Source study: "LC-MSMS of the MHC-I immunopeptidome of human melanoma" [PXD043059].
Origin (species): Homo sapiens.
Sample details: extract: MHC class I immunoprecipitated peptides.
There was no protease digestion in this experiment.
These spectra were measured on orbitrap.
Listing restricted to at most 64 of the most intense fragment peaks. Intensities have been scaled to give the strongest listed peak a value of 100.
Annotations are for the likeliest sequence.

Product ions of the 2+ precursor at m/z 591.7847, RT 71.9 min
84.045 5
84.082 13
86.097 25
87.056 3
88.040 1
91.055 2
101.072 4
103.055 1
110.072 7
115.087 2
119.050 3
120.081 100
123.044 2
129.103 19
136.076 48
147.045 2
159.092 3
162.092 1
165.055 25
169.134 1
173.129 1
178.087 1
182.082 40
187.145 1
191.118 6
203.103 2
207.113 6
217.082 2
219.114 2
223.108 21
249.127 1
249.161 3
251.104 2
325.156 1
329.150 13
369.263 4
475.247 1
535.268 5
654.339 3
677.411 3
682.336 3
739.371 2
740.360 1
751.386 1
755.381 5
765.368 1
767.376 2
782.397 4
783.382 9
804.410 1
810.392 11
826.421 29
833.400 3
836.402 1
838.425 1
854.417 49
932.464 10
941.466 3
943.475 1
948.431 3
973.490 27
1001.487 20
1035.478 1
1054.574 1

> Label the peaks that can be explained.
182.082 y1 | 329.150 y2 | 804.410 y6 | 932.464 y7 | 251.104 b2 | 535.268 b4 | 682.336 b5 | 783.382 b6 | 854.417 b7 | 1001.487 b8 | 765.368 b6-H2O | 836.402 b7-H2O | 223.108 a2 | 654.339 a5 | 826.421 a7 | 973.490 a8 | 191.118 AF-CO internal | 219.114 AF internal | 249.127 FT internal | 84.045 immonium Q-NH3 | 101.072 immonium Q | 120.081 immonium F | 136.076 immonium Y

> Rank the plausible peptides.
SYQRFTAFY 99%

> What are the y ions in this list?
y1, y2, y6 and y7.

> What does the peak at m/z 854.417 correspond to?
You are looking at b7 at m/z 854.417, which corresponds to the first 7 residues (SYQRFTA), charge 1+.